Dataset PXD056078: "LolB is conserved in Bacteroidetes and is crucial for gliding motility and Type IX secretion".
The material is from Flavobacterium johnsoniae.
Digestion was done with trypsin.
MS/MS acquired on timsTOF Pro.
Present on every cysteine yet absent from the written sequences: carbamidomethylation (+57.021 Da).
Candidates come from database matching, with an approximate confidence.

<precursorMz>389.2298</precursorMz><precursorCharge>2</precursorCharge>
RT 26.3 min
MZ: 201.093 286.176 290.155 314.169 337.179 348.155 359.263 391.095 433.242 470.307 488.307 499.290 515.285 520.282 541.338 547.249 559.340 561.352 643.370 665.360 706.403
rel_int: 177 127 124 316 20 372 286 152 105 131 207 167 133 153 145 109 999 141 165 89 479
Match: AFAEIVK
Probability correct: 99%
Also possible: none found
PTMs: none
Mass error: +2.3 ppm
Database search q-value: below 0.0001
From protein: 3-isopropylmalate dehydratase large subunit (leuC, A5FKC6)
Residues: 355-361
What each peak is: 559.34: y5, 706.40: y6, 348.16: int. FAE, 314.17: int. AEI, 359.26: y3, 488.31: y4, 541.34: y5-H2O, 290.16: b3